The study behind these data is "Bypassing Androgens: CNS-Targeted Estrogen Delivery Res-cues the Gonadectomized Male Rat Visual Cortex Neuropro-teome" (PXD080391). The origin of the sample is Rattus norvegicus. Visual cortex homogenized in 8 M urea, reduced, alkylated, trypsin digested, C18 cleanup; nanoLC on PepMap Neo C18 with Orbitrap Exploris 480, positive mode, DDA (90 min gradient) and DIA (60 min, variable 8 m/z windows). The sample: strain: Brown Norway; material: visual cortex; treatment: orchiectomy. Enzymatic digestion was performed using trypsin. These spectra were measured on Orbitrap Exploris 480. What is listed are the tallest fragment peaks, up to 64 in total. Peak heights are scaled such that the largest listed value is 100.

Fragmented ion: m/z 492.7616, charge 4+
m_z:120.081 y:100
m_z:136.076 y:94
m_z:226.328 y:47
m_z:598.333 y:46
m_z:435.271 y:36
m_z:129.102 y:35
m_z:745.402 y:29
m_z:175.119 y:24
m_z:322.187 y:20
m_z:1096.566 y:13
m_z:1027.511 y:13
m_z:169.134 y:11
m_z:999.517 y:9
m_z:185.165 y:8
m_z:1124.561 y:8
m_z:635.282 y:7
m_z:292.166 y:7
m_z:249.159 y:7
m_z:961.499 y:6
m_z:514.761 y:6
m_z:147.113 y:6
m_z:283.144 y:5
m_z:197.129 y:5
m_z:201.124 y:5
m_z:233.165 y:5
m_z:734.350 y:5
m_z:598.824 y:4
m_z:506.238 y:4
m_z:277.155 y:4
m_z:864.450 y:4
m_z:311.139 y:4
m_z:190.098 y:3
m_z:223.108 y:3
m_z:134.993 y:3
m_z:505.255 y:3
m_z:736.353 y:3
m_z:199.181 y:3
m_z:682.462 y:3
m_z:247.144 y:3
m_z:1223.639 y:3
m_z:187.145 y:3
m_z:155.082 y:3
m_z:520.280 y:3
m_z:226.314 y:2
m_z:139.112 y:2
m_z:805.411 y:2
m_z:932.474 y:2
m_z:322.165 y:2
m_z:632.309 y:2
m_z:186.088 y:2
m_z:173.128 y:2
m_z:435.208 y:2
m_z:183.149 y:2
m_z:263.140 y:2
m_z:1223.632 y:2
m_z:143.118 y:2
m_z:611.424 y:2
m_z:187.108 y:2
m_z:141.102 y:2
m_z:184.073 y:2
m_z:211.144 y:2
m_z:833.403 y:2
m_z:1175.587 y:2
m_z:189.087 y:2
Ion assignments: 175.119 -> y1 +R, 322.187 -> y2 +F, 435.271 -> y3 +L, 598.333 -> y4 +Y, 745.402 -> y5 +F, 292.166 -> b2 +YK, 520.280 -> b4 +LD, 864.450 -> b7 +KES, 1027.511 -> b8 +Y, 1124.561 -> b9 +P, 1223.632 -> b10 +V, 505.255 -> b8-H2O(2+), 999.517 -> a8, 1096.566 -> a9, 169.134 -> internal PV-CO, 197.129 -> internal PV, 247.144 -> internal VF, 249.159 -> internal YL-CO, 277.155 -> internal YL, 283.144 -> internal FY-CO, 311.139 -> internal FY, 120.081 -> Imm-F, 136.076 -> Imm-Y
Possible identities:
  YKLDKESYPVFYLFR (confident, 99%)
Precursor mass error: -1.0 ppm; Explained intensity: 69%; Backbone bonds with an ion: 10 of 14; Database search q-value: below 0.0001; Organism: Rattus norvegicus; Residues the ladder does not order: Y1-K2, L3-D4, K5-S7